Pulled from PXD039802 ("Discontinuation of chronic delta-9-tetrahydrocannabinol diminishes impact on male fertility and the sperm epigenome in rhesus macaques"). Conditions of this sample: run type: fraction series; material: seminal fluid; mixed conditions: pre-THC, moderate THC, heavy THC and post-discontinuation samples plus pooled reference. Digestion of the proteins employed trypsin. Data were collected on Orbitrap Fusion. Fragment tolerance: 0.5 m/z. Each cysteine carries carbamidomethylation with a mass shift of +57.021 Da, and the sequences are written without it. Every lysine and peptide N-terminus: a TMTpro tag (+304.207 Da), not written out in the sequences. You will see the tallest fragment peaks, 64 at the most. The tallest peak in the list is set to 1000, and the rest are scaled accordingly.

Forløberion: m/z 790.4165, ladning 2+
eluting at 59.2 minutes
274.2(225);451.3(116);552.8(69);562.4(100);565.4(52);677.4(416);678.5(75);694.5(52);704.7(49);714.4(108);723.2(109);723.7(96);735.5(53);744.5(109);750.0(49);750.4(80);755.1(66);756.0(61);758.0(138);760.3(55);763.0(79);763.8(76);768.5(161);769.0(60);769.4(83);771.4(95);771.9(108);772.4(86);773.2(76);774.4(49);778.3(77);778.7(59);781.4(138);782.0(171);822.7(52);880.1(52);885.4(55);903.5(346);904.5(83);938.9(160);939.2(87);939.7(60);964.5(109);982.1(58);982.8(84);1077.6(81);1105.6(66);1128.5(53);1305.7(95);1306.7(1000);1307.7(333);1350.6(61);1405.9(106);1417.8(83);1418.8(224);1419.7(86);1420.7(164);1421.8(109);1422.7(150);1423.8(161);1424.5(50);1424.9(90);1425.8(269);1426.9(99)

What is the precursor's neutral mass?
By the relation M = (m/z − 1.00728) × 2, M is 1578.818 Da.

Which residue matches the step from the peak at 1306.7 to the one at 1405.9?
gap=99.2; residue=valine (V); residue mass=99.1

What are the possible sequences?
GLSDDTALNDVR
Posterior probability: 99%

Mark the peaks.
274.2 [y2]; 562.4 [b3]; 677.4 [b4]; 678.5 [b4+i]; 771.4 [y7-NH3]; 781.4 [parent-H2O^2]; 885.4 [y8-H2O]; 903.5 [y8]; 904.5 [y8+i]; 964.5 [b7]; 1077.6 [b8]; 1105.6 [y10]; 1306.7 [b10]; 1307.7 [b10+i]; 1405.9 [b11]

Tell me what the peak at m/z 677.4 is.
The ion b4 gives the peak at m/z 677.4; it corresponds to the first 4 residues (GLSD), charge 1+.

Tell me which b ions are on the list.
b3, b4, b7, b8, b10 and b11.

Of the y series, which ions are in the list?
y2, y8 and y10.

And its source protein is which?
Vitelline membrane outer layer protein 1 homolog (VMO1, F7HR94), residues 185 to 196; the same sequence is also encoded elsewhere (other genes: 1).